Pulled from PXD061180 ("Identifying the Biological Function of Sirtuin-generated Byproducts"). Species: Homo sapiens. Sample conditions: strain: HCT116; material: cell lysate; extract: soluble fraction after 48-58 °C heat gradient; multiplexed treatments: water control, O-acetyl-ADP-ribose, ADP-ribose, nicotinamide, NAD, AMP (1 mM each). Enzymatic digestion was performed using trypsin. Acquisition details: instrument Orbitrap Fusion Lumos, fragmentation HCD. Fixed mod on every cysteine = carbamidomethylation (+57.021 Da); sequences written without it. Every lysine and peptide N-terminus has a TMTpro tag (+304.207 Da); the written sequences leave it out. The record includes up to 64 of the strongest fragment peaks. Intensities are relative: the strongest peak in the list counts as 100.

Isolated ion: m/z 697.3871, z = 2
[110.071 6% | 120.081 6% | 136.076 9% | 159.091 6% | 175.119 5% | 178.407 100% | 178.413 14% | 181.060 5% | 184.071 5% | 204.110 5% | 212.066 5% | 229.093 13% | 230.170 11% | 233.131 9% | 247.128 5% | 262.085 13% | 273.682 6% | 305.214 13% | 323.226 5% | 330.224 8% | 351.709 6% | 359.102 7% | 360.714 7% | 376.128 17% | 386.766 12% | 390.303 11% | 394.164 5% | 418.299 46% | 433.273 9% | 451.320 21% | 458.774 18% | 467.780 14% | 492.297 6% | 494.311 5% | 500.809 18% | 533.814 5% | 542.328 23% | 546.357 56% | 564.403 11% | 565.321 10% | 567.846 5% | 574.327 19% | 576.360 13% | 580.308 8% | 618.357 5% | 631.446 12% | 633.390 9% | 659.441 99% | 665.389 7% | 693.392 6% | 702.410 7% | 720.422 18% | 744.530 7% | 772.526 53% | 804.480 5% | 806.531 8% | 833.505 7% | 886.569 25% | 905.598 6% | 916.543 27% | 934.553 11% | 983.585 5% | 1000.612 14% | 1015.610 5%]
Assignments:
  659.44 b_3
  546.36 b_2
  772.53 b_4
  418.30 b_1
  886.57 b_5
  376.13 int(NNM[+15.9949])
  1000.61 b_6
  305.21 intact tag
  631.45 a_3
  390.30 a_1
  665.39 p-CH4SO 2+
  744.53 a_4
  983.59 b_6-NH3
  394.16 y_3
  247.13 y_2
First choice: IQLINNM[+15.9949]LD
Assignment confidence: 99%
Mods: oxidation on M7 | Molecular formula: C54[13C]7H105N13[15N]2O19S | Bonds covered: 7 of 8 | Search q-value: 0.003 | Protein match: Phosphoglycerate kinase 1 (PGK1, P00558) | Protein's organism: Homo sapiens | Observed mass: 1392.760 Da | Peptide ends: one end was not made by the enzyme